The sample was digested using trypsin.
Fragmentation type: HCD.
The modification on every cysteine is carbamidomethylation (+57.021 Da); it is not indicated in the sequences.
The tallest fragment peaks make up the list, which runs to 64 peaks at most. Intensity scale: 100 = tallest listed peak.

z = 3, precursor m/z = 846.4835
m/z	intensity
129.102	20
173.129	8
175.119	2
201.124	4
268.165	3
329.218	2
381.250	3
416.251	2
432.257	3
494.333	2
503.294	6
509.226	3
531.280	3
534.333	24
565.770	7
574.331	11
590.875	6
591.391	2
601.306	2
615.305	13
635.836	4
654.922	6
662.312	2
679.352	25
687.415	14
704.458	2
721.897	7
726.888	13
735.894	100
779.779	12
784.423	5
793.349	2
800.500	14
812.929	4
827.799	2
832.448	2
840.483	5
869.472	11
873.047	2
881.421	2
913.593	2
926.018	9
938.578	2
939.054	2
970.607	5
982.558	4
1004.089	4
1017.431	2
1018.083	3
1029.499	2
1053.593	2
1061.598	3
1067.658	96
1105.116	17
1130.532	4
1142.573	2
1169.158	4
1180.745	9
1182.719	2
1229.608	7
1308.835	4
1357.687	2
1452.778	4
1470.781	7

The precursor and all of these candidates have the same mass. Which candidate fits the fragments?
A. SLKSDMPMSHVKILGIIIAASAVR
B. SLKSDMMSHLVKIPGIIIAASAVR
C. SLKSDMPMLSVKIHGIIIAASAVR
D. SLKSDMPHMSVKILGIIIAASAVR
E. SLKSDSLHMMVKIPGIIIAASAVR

Option B. b and y ions that find a matching peak: 25 for A, 41 for B, 25 for C, 25 for D and 38 for E.

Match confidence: 0.99
Peaks accounted for: 173.129 -> a2; 175.119 -> y1; 201.124 -> b2; 268.165 -> internal IPG; 329.218 -> b3; 381.250 -> internal IPGI; 416.251 -> b4; 432.257 -> y4; 494.333 -> internal PGIII; 503.294 -> y5; 509.226 -> b9^2+; 531.280 -> b5; 534.333 -> y11^2+; 565.770 -> b10^2+; 574.331 -> y6; 590.875 -> y12^2+; 615.305 -> b11^2+; 654.922 -> y13^2+; 662.312 -> b6; 679.352 -> b12^2+; 687.415 -> y7; 704.458 -> y14^2+; 726.888 -> b13-18^2+; 735.894 -> b13^2+; 779.779 -> y22^3+; 784.423 -> b14^2+; 800.500 -> y8; 812.929 -> b15^2+; 840.483 -> parent-18^3+; 869.472 -> b16^2+; 873.047 -> y17^2+; 913.593 -> y9; 926.018 -> b17^2+; 970.607 -> y10; 982.558 -> b18^2+; 1004.089 -> y19^2+; 1018.083 -> b19^2+; 1053.593 -> b20^2+; 1061.598 -> y20^2+; 1067.658 -> y11; 1105.116 -> y21^2+; 1130.532 -> b10; 1169.158 -> y22^2+; 1180.745 -> y12; 1229.608 -> b11; 1308.835 -> y13; 1357.687 -> b12; 1452.778 -> b13-18; 1470.781 -> b13